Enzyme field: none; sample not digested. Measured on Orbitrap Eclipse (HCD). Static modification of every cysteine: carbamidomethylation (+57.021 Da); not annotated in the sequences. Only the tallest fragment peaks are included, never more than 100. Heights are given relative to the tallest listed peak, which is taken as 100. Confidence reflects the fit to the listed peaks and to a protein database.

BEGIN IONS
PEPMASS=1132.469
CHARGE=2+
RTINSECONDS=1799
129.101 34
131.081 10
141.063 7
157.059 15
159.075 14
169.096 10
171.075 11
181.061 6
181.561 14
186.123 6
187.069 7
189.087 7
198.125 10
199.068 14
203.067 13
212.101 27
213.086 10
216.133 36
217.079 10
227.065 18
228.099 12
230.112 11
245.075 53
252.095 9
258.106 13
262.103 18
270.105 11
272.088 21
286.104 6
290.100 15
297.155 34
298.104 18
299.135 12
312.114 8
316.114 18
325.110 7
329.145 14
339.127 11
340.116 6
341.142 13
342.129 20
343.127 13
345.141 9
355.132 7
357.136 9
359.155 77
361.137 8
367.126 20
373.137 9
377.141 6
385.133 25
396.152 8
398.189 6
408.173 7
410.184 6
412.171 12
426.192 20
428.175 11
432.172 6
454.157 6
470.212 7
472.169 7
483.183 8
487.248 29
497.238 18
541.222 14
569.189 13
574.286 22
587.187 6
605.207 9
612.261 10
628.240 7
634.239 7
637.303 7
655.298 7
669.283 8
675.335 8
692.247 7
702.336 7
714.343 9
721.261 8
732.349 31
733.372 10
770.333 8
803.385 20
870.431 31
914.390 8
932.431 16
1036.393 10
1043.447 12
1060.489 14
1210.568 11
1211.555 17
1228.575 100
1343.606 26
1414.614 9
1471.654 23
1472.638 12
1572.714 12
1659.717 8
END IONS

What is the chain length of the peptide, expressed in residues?
Number of residues: 23.

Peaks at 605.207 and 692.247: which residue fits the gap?
Measured gap 87.040 versus residue mass 87.032: a match to serine (S).

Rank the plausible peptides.
EDASSDSTGADPAQEAGTSKPNE
Assignment confidence: confident
Not ruled out: none close

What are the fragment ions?
internal AS-28 131.08 | internal AS 159.08 | internal PA 169.10 | internal ST-18 171.08 | internal ST 189.09 | internal SK-18 198.13 | internal SD 203.07 | internal PN 212.10 | internal DP 213.09 | internal SK 216.13 | a2 217.08 | b2-18 227.07 | internal TGA 230.11 | b2 245.08 | internal QE 258.11 | y2 262.10 | internal SSD-18 272.09 | internal SSD 290.10 | internal PAQ 297.16 | b3-18 298.10 | b3 316.11 | internal AQE 329.15 | y3-18 341.14 | y3-17 342.13 | internal TGAD 345.14 | y3 359.16 | internal DASS 361.14 | b4-18 385.13 | b5-18 472.17 | y4 487.25 | internal PAQEA 497.24 | y5 574.29 | b6-18 587.19 | b6 605.21 | y6 675.34 | b7 692.25 | y7-18 714.34 | y7 732.35 | y8 803.39 | y9 932.43 | y10-17 1043.45 | y10 1060.49 | y12-18 1210.57 | y12-17 1211.56 | y12 1228.58 | y13 1343.61 | y15 1471.65 | y16 1572.71 | y17 1659.72

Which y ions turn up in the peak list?
y2, y3, y4, y5, y6, y7, y8, y9, y10, y12, y13, y15, y16 and y17.

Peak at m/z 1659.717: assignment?
At m/z 1659.717 the ion is y17, which denotes the last 17 residues (STGADPAQEAGTSKPNE), charge 1+.

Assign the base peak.
The m/z 1228.575 peak is y12, meaning the last 12 residues (PAQEAGTSKPNE), charge 1+.

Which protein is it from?
Extracellular glycoprotein lacritin (LACRT, Q9GZZ8), residues 20 to 42.